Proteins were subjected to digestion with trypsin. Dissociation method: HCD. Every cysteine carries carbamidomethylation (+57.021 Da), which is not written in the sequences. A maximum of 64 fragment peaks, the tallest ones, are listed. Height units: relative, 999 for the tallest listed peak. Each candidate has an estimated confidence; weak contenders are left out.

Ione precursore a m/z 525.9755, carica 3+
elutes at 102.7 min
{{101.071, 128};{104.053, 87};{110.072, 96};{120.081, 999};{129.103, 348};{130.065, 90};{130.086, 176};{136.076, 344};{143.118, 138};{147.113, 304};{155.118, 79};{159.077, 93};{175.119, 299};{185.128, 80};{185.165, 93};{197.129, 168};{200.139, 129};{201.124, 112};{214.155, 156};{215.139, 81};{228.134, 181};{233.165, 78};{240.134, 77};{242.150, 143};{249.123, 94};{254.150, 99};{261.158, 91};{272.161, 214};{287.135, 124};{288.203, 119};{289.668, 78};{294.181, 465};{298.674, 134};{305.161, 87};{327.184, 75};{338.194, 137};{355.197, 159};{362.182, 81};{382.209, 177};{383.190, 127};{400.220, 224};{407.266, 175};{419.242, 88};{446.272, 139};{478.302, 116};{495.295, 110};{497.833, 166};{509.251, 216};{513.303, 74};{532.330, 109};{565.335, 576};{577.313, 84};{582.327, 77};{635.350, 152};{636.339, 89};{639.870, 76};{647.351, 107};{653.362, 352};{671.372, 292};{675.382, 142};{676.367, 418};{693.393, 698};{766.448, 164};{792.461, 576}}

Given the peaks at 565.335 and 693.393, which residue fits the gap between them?
Spacing 128.058 -> glutamine (Q), residue mass 128.059.

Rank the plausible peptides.
  QIASLTGLVQSALFK (0.99)

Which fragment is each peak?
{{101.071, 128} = a1;{104.053, 87} = ?;{110.072, 96} = ?;{120.081, 999} = imm(F);{129.103, 348} = y1-H2O;{130.065, 90} = ?;{130.086, 176} = y1-NH3;{136.076, 344} = ?;{143.118, 138} = ?;{147.113, 304} = y1;{155.118, 79} = ?;{159.077, 93} = internal AS;{175.119, 299} = ?;{185.128, 80} = internal IA;{185.165, 93} = ?;{197.129, 168} = internal LT-H2O;{200.139, 129} = internal VQ-CO;{201.124, 112} = internal SL;{214.155, 156} = a2;{215.139, 81} = internal LT;{228.134, 181} = internal VQ;{233.165, 78} = internal LF-CO;{240.134, 77} = ?;{242.150, 143} = b2;{249.123, 94} = ?;{254.150, 99} = internal IAS-H2O;{261.158, 91} = internal LF;{272.161, 214} = internal IAS;{287.135, 124} = internal QSA;{288.203, 119} = ?;{289.668, 78} = ?;{294.181, 465} = y2;{298.674, 134} = ?;{305.161, 87} = ?;{327.184, 75} = ?;{338.194, 137} = y6-H2O 2+;{355.197, 159} = ?;{362.182, 81} = ?;{382.209, 177} = b4-H2O;{383.190, 127} = b4-NH3;{400.220, 224} = b4;{407.266, 175} = y3;{419.242, 88} = ?;{446.272, 139} = ?;{478.302, 116} = y4;{495.295, 110} = b5-H2O;{497.833, 166} = ?;{509.251, 216} = ?;{513.303, 74} = b5;{532.330, 109} = ?;{565.335, 576} = y5;{577.313, 84} = ?;{582.327, 77} = ?;{635.350, 152} = ?;{636.339, 89} = ?;{639.870, 76} = ?;{647.351, 107} = ?;{653.362, 352} = b7-H2O;{671.372, 292} = b7;{675.382, 142} = y6-H2O;{676.367, 418} = y6-NH3;{693.393, 698} = y6;{766.448, 164} = b8-H2O;{792.461, 576} = y7}

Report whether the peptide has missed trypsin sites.
Zero missed sites.

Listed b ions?
b2, b4, b5 and b7.

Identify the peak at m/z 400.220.
The peak at m/z 400.220 is b4: the first 4 residues (QIAS), charge 1+.

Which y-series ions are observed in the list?
y1, y2, y3, y4, y5, y6 and y7.